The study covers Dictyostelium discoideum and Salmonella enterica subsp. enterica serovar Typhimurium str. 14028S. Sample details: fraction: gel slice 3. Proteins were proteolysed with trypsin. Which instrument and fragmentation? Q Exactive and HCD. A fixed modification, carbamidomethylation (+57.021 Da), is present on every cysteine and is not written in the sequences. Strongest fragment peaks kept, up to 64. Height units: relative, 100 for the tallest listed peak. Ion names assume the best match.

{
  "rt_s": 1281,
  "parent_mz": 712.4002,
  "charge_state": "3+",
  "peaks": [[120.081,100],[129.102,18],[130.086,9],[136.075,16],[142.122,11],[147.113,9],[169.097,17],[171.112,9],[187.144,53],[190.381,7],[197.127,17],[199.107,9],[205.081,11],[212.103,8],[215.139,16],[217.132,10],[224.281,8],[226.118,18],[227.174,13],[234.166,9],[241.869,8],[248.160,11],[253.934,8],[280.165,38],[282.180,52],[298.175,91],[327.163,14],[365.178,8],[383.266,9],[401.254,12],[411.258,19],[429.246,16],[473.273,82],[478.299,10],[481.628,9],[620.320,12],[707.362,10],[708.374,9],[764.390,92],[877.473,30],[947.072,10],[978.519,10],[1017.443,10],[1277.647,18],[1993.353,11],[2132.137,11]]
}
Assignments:
147.113 y1 +K
248.160 y2 +T
473.273 y4 +PQ
707.362 y6 +SF
764.390 y7 +G
877.473 y8 +I
978.519 y9 +T
215.139 b2 +LT
129.102 y1-18
130.086 y1-17
197.127 b2-18
298.175 b3-18
411.258 b4-18
187.144 a2
169.097 int PA
171.112 int IG
199.107 int PT
226.118 int PQ
282.180 int LPA
327.163 int PQT
429.246 int PALF
120.081 Imm-F
Assignment: LTTLPALFPTTTIGSFPQTK isolated at M+1 (0.90)
Chemical formula: C100H160N22O29
Share of listed intensity explained: 72%
Protein: 5-methyltetrahydropteroyltriglutamate--homocysteine methyltransferase (metE, Q54X49)
Residues: 486-505
Taxon: Dictyostelium discoideum
Order taken from the database: L1-T2, T3-T11, S15-F16, P17-Q18